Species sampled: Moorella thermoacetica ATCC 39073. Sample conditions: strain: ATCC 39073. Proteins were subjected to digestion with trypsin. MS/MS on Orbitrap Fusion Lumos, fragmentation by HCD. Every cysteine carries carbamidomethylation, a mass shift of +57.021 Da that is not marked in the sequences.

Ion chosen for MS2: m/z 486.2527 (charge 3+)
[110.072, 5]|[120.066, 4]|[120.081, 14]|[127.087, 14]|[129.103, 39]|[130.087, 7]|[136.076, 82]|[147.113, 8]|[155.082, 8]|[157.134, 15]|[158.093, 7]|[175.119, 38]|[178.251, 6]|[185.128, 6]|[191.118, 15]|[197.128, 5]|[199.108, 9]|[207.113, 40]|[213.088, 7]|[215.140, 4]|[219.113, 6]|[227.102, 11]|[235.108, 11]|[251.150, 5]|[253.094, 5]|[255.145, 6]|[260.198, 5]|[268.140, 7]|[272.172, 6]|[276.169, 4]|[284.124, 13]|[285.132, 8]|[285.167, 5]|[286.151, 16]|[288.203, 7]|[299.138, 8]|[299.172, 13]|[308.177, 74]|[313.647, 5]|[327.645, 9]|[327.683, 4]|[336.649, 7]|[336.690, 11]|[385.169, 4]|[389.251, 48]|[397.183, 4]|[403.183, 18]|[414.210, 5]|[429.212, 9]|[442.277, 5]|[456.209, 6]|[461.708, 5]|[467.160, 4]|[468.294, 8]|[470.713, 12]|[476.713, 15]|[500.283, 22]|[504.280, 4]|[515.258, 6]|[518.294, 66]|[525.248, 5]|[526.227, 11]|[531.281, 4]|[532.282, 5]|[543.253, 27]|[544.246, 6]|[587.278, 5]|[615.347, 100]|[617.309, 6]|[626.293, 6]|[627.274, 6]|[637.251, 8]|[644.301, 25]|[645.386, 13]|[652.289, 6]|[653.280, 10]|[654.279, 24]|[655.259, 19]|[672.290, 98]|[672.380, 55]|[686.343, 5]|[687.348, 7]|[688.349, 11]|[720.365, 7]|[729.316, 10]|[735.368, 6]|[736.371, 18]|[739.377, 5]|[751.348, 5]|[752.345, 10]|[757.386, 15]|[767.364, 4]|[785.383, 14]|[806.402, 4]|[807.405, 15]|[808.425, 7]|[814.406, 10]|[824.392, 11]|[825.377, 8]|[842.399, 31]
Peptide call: QREEELGPETLR, probability 99%
Elemental formula: C60H101N19O23
Precursor mass error: +3.1 ppm
Backbone bonds with an ion: 10 of 11
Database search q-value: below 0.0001
What each peak is:
int GP-CO	127.087
int GP	155.082
y1-NH3	158.093
y1	175.119
int TL-H2O	197.128
int PE-CO	199.108
int TL	215.140
int PE	227.102
b2-NH3	268.140
int GPE	284.124
b2	285.167
int RE	286.151
y2	288.203
y5-H2O^2+	299.172
y5^2+	308.177
b5-H2O^2+	327.645
y6-H2O^2+	327.683
b5^2+	336.649
y6^2+	336.690
int GPET	385.169
y3	389.251
b3-NH3	397.183
b3	414.210
y4-H2O	500.283
a4	515.258
y4	518.294
b4-NH3	526.227
b4	543.253
y5	615.347
a5	644.301
b5-H2O	654.279
b5	672.290
a6	757.386
b6-H2O	767.364
b6	785.383
a7	814.406
b7-H2O	824.392
b7-NH3	825.377
b7	842.399